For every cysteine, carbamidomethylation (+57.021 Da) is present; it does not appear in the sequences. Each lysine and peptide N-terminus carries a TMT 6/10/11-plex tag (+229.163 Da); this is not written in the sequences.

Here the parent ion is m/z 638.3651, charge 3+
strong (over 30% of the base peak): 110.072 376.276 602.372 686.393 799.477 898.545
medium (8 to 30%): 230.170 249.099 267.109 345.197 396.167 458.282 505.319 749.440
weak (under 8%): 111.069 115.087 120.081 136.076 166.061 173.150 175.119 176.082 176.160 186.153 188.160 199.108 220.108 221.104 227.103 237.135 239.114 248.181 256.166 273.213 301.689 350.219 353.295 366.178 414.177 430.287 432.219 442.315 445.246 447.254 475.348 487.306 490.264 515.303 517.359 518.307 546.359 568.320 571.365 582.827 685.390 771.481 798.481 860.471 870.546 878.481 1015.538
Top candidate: DILDLVHEFPEK
Conf.: 0.99
PTMs: only the fixed ones | Chemical formula: C83[13C]8H143N17[15N]2O25 | Calculated monoisotopic mass: 1912.0712 Da | Mass error: +1.2 ppm | Protein match: Oxidoreductase NAD-binding domain-containing protein 1 (Oxnad1, Q8VE38) | Organism: Mus musculus | Neutral mass: 1912.073 Da
What each peak is: immonium H 110.072 | immonium F 120.081 | internal PE-CO 199.108 | internal PE 227.103 | intact tag 230.170 | internal VH 237.135 | internal HE-CO 239.114 | internal HE-H2O 249.099 | internal HE 267.109 | y3++ 301.689 | b1 345.197 | internal LVH 350.219 | internal VHE 366.178 | y1 376.276 | internal HEF-H2O 396.167 | internal HEF 414.177 | a2 430.287 | b2 458.282 | y2-H2O 487.306 | y2 505.319 | b7++ 518.307 | b3 571.365 | b8++ 582.827 | y3 602.372 | b4 686.393 | y4 749.440 | a5 771.481 | b5 799.477 | y5-H2O 860.471 | a6 870.546 | y5 878.481 | b6 898.545 | y6 1015.538

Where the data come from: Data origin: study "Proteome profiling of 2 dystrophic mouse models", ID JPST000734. This one is from Mus musculus. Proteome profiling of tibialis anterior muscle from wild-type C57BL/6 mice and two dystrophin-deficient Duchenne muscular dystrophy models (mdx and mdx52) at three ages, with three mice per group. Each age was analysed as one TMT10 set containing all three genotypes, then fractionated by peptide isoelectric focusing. Recorded for this sample: strain: C57BL/6 background; material: tibialis anterior muscle; health: mixed: healthy and Duchenne muscular dystrophy models; time: 80 weeks of age; multiplexed genotypes: wild type, mdx, mdx52 (3 mice each); fraction: IEF fraction 35. The enzyme used for digestion was trypsin. Spectra were recorded on Q Exactive using HCD fragmentation.